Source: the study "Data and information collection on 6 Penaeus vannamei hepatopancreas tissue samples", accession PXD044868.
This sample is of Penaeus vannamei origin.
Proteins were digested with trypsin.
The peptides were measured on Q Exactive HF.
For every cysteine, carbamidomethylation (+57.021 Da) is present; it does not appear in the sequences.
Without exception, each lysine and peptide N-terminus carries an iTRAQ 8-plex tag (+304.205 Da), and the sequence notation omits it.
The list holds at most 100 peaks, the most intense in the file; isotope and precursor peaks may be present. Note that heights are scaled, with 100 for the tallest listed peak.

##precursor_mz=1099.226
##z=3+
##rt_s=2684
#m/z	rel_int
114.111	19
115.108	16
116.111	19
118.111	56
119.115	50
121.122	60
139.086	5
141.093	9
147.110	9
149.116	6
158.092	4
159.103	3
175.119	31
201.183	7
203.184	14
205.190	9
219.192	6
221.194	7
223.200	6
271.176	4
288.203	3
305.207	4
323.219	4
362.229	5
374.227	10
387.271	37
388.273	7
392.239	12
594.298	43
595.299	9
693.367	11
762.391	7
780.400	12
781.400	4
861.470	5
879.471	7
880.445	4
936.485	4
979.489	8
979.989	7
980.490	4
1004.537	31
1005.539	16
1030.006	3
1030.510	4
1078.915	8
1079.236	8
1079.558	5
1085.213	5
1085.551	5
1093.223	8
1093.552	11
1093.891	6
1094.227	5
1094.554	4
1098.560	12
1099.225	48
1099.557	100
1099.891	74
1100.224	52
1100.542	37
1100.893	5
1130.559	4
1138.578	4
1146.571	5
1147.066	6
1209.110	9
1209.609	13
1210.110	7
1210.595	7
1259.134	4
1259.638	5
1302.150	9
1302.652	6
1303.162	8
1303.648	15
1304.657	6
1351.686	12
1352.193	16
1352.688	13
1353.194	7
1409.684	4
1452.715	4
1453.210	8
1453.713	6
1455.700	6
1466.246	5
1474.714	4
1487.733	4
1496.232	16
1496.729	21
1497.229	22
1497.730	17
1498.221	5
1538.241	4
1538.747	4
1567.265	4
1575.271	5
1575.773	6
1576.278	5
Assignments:
| m/z | ion |
|---|---|
| 114.111 | reporter |
| 115.108 | reporter |
| 116.111 | reporter |
| 118.111 | reporter |
| 119.115 | reporter |
| 121.122 | reporter |
| 158.092 | y1-NH3 |
| 175.119 | y1 |
| 271.176 | y2-NH3 |
| 288.203 | y2 |
| 387.271 | y3 |
| 388.273 | y3 isotope |
| 392.239 | b1 |
| 594.298 | b3 |
| 595.299 | b3 isotope |
| 693.367 | b4 |
| 762.391 | b5-H2O |
| 780.400 | b5 |
| 781.400 | b5 isotope |
| 861.470 | b6-H2O |
| 879.471 | b6 |
| 880.445 | y17 2+ |
| 936.485 | b7 |
| 979.489 | y19 2+ |
| 979.989 | y19 2+ isotope |
| 980.490 | y19 2+ 2nd isotope |
| 1004.537 | y10 |
| 1005.539 | y10 isotope |
| 1030.006 | y20 2+ |
| 1030.510 | y20 2+ isotope |
| 1093.223 | parent-H2O 3+ |
| 1093.552 | parent-H2O 3+ isotope |
| 1093.891 | parent-H2O 3+ 2nd isotope |
| 1094.227 | parent-H2O 3+ 3rd isotope |
| 1099.225 | parent 3+ |
| 1099.557 | parent 3+ isotope |
| 1099.891 | parent 3+ 2nd isotope |
| 1100.224 | parent 3+ 3rd isotope |
| 1138.578 | b9 |
| 1146.571 | b20 2+ |
| 1147.066 | b20 2+ isotope |
| 1209.110 | y24 2+ |
| 1209.609 | y24 2+ isotope |
| 1210.110 | y24 2+ 2nd isotope |
| 1302.150 | y26 2+ |
| 1302.652 | y26 2+ isotope |
| 1303.162 | y26 2+ 2nd isotope |
| 1303.648 | y13 |
| 1304.657 | y13 isotope |
| 1351.686 | y27 2+ |
| 1352.193 | y27 2+ isotope |
| 1352.688 | y27 2+ 2nd isotope |
| 1353.194 | y27 2+ 3rd isotope |
| 1452.715 | y29 2+ |
| 1453.210 | y29 2+ isotope |
| 1453.713 | y29 2+ 2nd isotope |
| 1496.232 | b28-NH3 2+ |
| 1496.729 | b28-NH3 2+ isotope |
| 1497.229 | b28-NH3 2+ 2nd isotope |
| 1497.730 | b28-NH3 2+ 3rd isotope |
Possible peptides: {"SSDVSVGTTVTPTGWGRPSDSASGISDVLR": "99%"}
Modified residues: only the fixed ones | Elemental formula: C132[13C]7H227N40[15N]O51 | Calculated monoisotopic mass: 3294.6635 Da | Intensity explained: 79% | Bonds covered: 15 of 29 | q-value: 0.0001 | Neutral mass: 3294.656 Da | Order not shown by the fragments: S2-D3, P12-T13, G14-R17, P18-D20, S21-D27